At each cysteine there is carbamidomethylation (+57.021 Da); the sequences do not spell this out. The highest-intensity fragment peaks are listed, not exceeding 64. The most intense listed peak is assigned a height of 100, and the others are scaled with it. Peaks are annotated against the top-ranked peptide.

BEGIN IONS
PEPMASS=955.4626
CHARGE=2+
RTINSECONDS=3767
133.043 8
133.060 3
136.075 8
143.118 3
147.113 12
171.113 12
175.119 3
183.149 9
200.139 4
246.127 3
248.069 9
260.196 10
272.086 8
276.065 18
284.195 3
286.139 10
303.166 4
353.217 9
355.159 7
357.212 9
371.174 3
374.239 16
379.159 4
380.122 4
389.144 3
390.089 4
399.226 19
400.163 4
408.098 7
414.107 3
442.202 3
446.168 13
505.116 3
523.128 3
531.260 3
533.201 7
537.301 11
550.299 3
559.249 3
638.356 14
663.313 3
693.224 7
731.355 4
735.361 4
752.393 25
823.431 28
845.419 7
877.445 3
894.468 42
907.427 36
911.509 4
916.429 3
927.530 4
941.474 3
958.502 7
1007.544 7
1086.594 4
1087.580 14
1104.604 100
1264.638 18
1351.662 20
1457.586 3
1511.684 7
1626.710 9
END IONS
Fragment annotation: 147.113 y1 | 260.196 y2 | 374.239 y3 | 537.301 y4 | 638.356 y5 | 752.393 y6 | 823.431 y7 | 894.468 y8 | 1007.544 y9 | 1104.604 y10 | 1264.638 y11 | 1351.662 y12 | 1511.684 y13 | 1626.710 y14 | 171.113 b2 | 284.195 b3 | 399.226 b4 | 559.249 b5 | 357.212 y3-NH3 | 735.361 y6-NH3 | 877.445 y8-NH3 | 1086.594 y10-H2O | 1087.580 y10-NH3 | 143.118 a2 | 531.260 a5 | 248.069 internal-CS | 276.065 internal-DC | 286.139 internal-GID | 353.217 internal-PIAA | 371.174 internal-CPI | 379.159 internal-NTY | 390.089 internal-CSC-H2O | 408.098 internal-CSC | 446.168 internal-GIDC | 523.128 internal-DCSC | 133.043 imm(C(cam)) | 136.075 imm(Y)
Sequence: IGIDCSCPIAANTYNLK, probability 0.99
Calculated mass: 1908.9074 Da
Precursor mass error: +1.7 ppm
Bond coverage: 15 of 16
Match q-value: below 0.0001
Protein: MD-2-related lipid-recognition domain-containing protein (DPMN_188865, A0A9D4DSZ5)
Species: Dreissena polymorpha
Neutral mass: 1908.911 Da
Residues whose order the peaks leave open: I1-G2

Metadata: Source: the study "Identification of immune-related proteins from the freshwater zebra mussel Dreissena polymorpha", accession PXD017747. Material from Dreissena polymorpha was analysed. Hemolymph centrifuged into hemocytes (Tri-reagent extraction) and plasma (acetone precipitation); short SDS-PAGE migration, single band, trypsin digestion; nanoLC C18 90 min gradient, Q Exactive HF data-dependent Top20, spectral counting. Digested with trypsin. Acquisition instrument: Q Exactive HF.